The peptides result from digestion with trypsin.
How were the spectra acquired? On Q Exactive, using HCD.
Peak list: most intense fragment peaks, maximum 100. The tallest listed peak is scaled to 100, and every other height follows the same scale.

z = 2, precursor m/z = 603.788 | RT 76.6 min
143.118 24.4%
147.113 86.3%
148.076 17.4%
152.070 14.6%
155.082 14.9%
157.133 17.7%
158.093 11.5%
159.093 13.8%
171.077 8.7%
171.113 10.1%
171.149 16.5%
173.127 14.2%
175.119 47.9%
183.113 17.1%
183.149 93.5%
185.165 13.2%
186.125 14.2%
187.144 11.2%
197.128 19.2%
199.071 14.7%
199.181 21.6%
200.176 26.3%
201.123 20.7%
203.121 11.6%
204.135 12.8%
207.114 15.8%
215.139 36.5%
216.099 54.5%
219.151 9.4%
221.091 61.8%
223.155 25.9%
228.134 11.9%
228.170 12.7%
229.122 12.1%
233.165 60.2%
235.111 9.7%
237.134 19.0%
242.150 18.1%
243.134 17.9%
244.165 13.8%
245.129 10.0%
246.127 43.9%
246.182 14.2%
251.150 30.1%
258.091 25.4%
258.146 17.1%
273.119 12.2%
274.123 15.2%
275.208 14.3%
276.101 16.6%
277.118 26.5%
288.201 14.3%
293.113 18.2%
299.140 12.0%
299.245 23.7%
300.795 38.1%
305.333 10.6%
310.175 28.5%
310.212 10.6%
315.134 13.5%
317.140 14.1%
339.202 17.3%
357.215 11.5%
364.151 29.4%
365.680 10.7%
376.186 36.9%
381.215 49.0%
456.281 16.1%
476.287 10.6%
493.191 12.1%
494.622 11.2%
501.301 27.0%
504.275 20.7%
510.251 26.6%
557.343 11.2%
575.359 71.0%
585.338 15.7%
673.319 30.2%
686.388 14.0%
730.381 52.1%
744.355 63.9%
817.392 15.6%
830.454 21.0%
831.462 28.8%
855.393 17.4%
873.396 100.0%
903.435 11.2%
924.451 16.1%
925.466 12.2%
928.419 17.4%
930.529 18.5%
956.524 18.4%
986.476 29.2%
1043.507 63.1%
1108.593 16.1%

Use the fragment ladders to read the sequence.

Precursor neutral mass is 1205.561 Da (m/z 603.788, charge state 2+).

y ions, from the C-terminus, starting at water plus a proton (19.018):
y1 147.113: +128.095 = K
y2 310.175: +163.062 = Y
y3 381.215: +71.040 = A
y4 510.251: +129.036 = E
y5 673.319: +163.068 = Y
y6 744.355: +71.036 = A
y7 873.396: +129.041 = E
y8 986.476: +113.080 = L/I
y9 1043.507: +57.031 = G
Step from the final y ion to the whole peptide (MH+): 163.06 = Y

This spectrum was matched to YGIEAYEAYK, which has a computed mass of 1205.560 Da. The masses do not tell L from I, so that choice is not read from the ladders.

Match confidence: 0.99
Assignments: y1 = 147.113, b2 = 221.091, y2 = 310.175, internal EAY = 364.151, y3 = 381.215, internal EAYE = 493.191, y4 = 510.251, y5 = 673.319, y6 = 744.355, y7-H2O = 855.393, y7 = 873.396, y8 = 986.476, y9 = 1043.507